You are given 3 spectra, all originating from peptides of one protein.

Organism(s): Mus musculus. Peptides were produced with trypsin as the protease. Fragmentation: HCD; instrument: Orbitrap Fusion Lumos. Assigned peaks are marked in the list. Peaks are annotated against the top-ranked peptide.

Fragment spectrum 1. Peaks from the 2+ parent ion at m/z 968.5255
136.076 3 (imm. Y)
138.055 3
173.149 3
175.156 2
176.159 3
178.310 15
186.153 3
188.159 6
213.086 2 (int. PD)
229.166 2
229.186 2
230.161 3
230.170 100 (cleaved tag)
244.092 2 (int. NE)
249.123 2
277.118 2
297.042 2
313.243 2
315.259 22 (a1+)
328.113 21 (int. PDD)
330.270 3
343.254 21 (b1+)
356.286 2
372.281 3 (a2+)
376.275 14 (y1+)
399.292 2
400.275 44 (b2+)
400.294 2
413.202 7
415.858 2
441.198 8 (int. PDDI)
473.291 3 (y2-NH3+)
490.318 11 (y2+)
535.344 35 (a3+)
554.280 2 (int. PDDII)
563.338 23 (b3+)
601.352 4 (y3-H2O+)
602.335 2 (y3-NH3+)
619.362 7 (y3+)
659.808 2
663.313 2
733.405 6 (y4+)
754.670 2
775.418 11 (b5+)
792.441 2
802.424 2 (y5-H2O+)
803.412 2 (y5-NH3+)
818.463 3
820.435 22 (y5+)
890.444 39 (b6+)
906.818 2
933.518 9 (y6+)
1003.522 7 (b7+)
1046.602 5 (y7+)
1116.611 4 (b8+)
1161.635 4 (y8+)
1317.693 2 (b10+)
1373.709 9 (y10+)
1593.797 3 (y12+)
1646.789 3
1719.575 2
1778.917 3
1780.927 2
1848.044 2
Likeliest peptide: (tmt)-IGYPDDIISNENK(tmt)
Match confidence: confident, 99%
Also possible: n/a

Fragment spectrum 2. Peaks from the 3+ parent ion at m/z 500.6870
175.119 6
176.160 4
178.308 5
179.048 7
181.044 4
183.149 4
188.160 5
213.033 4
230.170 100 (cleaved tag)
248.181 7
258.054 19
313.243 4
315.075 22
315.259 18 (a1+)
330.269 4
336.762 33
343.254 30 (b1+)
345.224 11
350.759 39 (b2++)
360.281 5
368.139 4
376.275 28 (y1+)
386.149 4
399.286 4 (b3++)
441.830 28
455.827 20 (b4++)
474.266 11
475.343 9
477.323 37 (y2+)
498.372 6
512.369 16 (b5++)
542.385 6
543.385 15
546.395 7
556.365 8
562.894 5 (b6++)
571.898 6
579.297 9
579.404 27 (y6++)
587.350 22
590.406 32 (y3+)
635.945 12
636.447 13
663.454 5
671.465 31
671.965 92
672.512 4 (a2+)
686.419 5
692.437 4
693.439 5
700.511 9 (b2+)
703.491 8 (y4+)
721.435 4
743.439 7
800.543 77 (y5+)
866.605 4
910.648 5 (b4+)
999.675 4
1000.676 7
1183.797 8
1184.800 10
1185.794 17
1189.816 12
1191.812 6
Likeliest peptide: (tmt)-LK(tmt)PILTK(tmt)
Match confidence: confident, 99%
Also possible: n/a

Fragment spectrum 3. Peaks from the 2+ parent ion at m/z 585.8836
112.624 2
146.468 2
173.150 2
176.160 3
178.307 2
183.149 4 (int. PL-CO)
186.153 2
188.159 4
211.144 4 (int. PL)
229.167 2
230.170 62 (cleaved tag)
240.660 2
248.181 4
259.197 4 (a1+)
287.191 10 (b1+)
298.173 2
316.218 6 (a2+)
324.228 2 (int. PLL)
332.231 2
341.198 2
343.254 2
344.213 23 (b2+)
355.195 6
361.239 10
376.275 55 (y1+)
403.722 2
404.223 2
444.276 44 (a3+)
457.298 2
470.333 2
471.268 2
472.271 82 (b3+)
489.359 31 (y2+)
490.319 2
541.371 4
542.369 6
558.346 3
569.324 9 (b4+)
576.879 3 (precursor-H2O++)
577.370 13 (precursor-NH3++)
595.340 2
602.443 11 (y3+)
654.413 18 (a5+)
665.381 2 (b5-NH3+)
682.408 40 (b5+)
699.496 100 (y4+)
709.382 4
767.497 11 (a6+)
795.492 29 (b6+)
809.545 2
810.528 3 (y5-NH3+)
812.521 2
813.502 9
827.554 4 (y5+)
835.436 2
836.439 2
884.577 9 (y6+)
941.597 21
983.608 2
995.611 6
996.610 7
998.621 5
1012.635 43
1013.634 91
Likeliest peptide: (tmt)-GGQPLLK(tmt)
Match confidence: confident, 99%
Also possible: n/a

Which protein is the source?
Neprilysin (Mme, Q61391).

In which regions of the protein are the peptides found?
GGQPLLK (153-159), LKPILTK (355-361), IGYPDDIISNENK (480-492).

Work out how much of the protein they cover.
The sequence coverage is 27 of 750 residues, equal to 4%.